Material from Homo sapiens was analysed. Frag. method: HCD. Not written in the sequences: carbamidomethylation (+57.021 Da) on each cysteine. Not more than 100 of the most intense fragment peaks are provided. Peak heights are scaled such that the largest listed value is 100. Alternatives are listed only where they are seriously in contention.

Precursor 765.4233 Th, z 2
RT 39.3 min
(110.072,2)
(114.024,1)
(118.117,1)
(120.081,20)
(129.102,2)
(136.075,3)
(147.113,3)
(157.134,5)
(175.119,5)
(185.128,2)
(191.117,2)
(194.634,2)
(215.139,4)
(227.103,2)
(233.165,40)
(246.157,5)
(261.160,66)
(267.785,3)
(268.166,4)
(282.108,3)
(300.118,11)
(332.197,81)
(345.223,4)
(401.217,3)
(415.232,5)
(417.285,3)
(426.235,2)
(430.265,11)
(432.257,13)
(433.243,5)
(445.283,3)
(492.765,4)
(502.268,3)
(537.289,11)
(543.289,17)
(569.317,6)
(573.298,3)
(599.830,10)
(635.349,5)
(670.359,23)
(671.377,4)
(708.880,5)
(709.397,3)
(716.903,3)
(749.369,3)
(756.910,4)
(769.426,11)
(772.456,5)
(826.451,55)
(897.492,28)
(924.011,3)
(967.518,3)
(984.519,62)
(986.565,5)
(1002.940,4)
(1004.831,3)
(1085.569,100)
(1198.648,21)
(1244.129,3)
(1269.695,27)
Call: IFAITSAGVTHSVAR (confidence 99%)
Modified residues: none; Precursor mass error: -2.7 ppm; Source protein: Proto-oncogene Wnt-1 (WNT1, P04628); Location: 127-141; Taxon: Homo sapiens; Precursor neutral mass: 1528.832 Da; Residues whose order the peaks leave open: none
Ions assigned:
m/z 175.119: y1
m/z 246.157: y2
m/z 345.223: y3
m/z 432.257: y4
m/z 569.317: y5
m/z 670.359: y6
m/z 769.426: y7
m/z 826.451: y8
m/z 897.492: y9
m/z 984.519: y10
m/z 492.765: y10 2+
m/z 1085.569: y11
m/z 543.289: y11 2+
m/z 1198.648: y12
m/z 599.830: y12 2+
m/z 1269.695: y13
m/z 635.349: y13 2+
m/z 708.880: y14 2+
m/z 261.160: b2
m/z 332.197: b3
m/z 445.283: b4
m/z 415.232: y4-NH3
m/z 233.165: a2
m/z 417.285: a4
m/z 756.910: prec-NH3 2+
m/z 157.134: AI-CO internal
m/z 185.128: AI internal
m/z 215.139: IT internal
m/z 433.243: FAIT internal
m/z 110.072: immonium H
m/z 120.081: immonium F